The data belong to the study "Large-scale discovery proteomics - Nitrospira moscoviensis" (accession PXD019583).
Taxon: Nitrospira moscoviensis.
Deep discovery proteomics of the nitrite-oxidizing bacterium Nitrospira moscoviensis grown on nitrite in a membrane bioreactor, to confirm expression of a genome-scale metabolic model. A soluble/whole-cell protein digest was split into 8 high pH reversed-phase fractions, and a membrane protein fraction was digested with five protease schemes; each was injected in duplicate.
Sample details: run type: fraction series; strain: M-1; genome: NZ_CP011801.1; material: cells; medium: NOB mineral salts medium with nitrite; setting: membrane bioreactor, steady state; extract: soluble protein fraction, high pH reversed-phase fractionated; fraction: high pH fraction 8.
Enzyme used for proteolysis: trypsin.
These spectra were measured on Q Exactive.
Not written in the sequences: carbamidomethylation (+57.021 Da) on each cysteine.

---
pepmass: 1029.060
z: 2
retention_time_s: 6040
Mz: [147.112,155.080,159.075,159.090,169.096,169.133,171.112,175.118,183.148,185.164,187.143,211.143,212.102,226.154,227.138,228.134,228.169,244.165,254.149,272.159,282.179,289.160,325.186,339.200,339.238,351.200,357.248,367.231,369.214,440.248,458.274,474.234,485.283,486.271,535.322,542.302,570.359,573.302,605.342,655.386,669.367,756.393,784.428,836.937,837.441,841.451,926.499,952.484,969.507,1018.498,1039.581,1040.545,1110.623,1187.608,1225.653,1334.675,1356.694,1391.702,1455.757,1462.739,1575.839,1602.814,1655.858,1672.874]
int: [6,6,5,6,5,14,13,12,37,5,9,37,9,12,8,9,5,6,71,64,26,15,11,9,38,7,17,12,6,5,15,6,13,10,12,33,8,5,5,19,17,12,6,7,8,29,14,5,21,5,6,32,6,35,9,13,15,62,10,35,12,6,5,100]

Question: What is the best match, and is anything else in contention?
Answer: LGTIPLAGFFAQGEIGPVGGR, very high, 99%

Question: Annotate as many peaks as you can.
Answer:
1672.874,y17
254.149,b3-H2O
272.159,b3
1391.702,y14
183.148,internal-IP-CO
211.143,internal-IP
1187.608,y12
1462.739,y15
542.302,y6
1040.545,y11
841.451,y9
282.179,internal-PLA
969.507,y10
655.386,y7
289.160,y3
485.283,y5
1334.675,y13
171.112,b2
175.118,y1
367.231,b4-H2O
486.271,internal-PLAGF
339.200,internal-PLAG
837.441,y17^2+ 13C
836.937,y17^2+
155.080,internal-GP
369.214,internal-GTIP
244.165,a3
784.428,y8
952.484,y10-NH3
1655.858,y17-NH3
159.075,internal-GT

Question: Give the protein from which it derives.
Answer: FIST C-domain domain-containing protein (NITMOv2_0239, A0A0K2G6V2), residues 365 to 385.

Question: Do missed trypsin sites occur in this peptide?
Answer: It has none.

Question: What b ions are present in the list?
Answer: b2 and b3.